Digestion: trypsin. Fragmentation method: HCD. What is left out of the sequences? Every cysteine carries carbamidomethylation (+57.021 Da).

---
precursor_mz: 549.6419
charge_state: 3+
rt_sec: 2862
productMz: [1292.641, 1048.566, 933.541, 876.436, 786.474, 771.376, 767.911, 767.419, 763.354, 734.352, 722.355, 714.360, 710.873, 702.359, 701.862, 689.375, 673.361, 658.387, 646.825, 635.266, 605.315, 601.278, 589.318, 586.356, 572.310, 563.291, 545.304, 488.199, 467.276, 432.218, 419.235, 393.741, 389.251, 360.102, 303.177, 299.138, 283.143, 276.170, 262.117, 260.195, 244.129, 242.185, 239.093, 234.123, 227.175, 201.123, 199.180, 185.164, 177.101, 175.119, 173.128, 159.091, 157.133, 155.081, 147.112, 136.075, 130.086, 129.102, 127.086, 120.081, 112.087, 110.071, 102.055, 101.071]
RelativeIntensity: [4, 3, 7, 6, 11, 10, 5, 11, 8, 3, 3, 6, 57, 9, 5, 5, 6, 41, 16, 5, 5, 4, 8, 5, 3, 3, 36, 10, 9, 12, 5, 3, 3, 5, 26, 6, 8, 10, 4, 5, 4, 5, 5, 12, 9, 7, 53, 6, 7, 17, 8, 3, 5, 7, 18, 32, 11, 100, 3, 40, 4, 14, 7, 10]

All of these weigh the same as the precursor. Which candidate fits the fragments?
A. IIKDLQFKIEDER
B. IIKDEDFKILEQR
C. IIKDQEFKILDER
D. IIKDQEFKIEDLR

Which one? B, IIKDEDFKILEQR.

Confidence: 99%
Fragment matches:
175.119: y1 +R
303.177: y2 +Q
432.218: y3 +E
545.304: y4 +L
658.387: y5 +I
786.474: y6 +K
393.741: y6^2+
933.541: y7 +F
467.276: y7^2+
1048.566: y8 +D
589.318: y9^2+ +E
1292.641: y10 +D
646.825: y10^2+
710.873: y11^2+ +K
767.419: y12^2+ +I
227.175: b2 +II
714.360: b6
701.862: y11-H2O^2+
702.359: y11-NH3^2+
199.180: a2
242.185: int. IK
244.129: int. KD
276.170: int. FK
360.102: int. DED
389.251: int. FKI
488.199: int. KDED
101.071: Imm-Q
102.055: Imm-E
112.087: Imm-R-NH3
120.081: Imm-F